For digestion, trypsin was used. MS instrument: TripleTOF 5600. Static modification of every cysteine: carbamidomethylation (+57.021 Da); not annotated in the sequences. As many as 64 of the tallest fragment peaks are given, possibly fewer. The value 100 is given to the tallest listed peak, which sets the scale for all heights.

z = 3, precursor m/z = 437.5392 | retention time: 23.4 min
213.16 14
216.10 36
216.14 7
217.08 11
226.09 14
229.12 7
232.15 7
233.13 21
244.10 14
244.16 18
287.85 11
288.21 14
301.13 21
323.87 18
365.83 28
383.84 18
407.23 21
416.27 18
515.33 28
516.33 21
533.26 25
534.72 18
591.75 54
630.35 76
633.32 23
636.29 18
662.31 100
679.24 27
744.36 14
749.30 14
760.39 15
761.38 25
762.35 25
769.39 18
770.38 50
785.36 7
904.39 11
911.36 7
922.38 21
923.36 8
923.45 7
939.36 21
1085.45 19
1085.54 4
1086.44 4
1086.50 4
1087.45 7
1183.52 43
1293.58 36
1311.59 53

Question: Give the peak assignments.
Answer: 244.16 y2 +PK, 407.23 y3 +Y, 762.35 y6 +SMH, 922.38 y7 +C, 1085.45 y8 +Y, 591.75 y9^2 +P, 636.29 b5, 904.39 b7 +MH, 744.36 y6-H2O, 534.72 y8-NH3^2, 749.30 b6-H2O

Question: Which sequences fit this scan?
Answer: KPYCSMHYPK, probability 0.99

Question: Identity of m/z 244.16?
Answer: The ion y2 accounts for m/z 244.16: the last 2 residues (PK), charge 1+.

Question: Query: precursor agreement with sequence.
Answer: theoretical_mz=437.5389; error=+0.8 ppm.